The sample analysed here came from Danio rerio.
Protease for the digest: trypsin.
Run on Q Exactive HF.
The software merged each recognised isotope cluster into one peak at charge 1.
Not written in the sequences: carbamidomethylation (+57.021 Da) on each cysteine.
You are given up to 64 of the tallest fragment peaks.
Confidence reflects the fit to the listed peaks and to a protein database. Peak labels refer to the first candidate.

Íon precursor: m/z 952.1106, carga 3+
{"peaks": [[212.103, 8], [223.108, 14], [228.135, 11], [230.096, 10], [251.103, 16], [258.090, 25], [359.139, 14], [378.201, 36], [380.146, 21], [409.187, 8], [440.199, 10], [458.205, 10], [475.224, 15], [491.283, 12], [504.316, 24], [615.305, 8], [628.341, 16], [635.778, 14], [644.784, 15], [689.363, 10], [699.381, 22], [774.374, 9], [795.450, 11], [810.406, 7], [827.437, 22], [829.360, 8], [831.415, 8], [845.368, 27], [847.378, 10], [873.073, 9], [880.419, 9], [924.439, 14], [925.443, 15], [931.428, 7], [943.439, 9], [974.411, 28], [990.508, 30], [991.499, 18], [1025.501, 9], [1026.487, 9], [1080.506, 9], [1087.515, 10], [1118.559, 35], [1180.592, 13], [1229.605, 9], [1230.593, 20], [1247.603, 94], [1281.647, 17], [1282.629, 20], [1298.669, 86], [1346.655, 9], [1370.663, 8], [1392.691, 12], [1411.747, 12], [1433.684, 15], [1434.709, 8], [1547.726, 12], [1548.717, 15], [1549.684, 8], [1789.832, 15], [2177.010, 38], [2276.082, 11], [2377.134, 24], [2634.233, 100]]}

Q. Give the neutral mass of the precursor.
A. Neutral mass = 3 × (m/z − 1.00728) = 2853.310 Da.

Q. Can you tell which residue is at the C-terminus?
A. Lysine [K].

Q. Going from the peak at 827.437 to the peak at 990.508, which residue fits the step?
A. Gap: 163.071 | Match: tyrosine (Y) | Residue mass: 163.063

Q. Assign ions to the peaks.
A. {"228.135": "int(NI)", "230.096": "int(PC-CO)", "258.090": "int(PC)", "359.139": "int(PCT)", "378.201": "y(4)", "458.205": "int(PCTV)", "491.283": "y(5)", "615.305": "y(11)-H2O^2", "628.341": "y(6)", "699.381": "y(7)", "774.374": "y(14)^2", "810.406": "y(8)-NH3", "827.437": "y(8)", "990.508": "y(9)", "1080.506": "y(19)-NH3^2", "1118.559": "y(10)", "1229.605": "y(11)-H2O", "1230.593": "y(11)-NH3", "1247.603": "y(11)", "1346.655": "y(12)", "1433.684": "y(13)", "1547.726": "y(14)", "1548.717": "y(14) iso1", "2177.010": "y(19)", "2276.082": "y(20)", "2377.134": "y(21)", "2634.233": "y(23)"}

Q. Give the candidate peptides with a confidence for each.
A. GYPCTVCNIELNSVEQYQAHISGSK, 99%

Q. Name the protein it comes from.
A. Zinc finger protein 346 (znf346, A2RV29), residues 229 to 253.

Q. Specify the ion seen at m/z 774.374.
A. m/z 774.374 is labelled y(14)^2, which refers to the last 14 residues (NSVEQYQAHISGSK), charge 2+.

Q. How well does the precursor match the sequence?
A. A theoretical m/z of 952.1093 puts the error at +1.3 ppm.

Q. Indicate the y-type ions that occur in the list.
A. y4, y5, y6, y7, y8, y9, y10, y11, y12, y13, y14, y19, y20, y21 and y23.